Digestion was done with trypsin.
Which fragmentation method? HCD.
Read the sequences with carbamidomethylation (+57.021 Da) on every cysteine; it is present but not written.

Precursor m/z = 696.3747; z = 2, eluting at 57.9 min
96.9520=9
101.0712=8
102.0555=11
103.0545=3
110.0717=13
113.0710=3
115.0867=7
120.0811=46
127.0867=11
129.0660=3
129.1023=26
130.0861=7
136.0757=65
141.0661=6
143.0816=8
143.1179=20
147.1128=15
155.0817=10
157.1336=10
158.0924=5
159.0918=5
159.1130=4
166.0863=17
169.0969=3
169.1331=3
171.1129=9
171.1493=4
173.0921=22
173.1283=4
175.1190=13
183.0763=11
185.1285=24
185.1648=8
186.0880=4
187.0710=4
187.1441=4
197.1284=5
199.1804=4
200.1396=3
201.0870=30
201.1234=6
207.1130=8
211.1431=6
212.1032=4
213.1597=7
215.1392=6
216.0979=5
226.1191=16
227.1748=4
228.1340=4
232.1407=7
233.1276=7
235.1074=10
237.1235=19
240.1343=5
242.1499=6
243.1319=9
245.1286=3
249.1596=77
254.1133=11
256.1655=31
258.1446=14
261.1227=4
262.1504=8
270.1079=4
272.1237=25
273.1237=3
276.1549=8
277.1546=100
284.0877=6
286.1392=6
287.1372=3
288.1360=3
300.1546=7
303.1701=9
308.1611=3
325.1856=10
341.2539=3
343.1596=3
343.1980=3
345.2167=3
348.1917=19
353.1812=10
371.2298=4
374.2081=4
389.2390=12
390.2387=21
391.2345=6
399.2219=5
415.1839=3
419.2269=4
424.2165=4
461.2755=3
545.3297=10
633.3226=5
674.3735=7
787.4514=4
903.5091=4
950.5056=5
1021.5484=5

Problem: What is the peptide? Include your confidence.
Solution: EAAVAYLEGVIEK
Assignment confidence: very high

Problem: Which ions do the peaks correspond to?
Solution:
* 147.11 = y1
* 276.15 = y2
* 389.24 = y3
* 545.33 = y5
* 674.37 = y6
* 787.45 = y7
* 1021.55 = y9
* 201.09 = b2
* 272.12 = b3
* 129.10 = y1-H2O
* 130.09 = y1-NH3
* 258.14 = y2-H2O
* 371.23 = y3-H2O
* 183.08 = b2-H2O
* 254.11 = b3-H2O
* 353.18 = b4-H2O
* 424.22 = b5-H2O
* 102.06 = a1
* 173.09 = a2
* 242.15 = internal AAV
* 286.14 = internal EGV
* 300.15 = internal LEG
* 348.19 = internal AYL
* 399.22 = internal LEGV
* 136.08 = imm Y

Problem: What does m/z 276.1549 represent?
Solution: Ion: y2. m/z: 276.1549. Corresponds to the last 2 residues (EK), charge 1+.

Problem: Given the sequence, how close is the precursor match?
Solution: Calculated m/z 696.3745 implies an error of +0.3 ppm.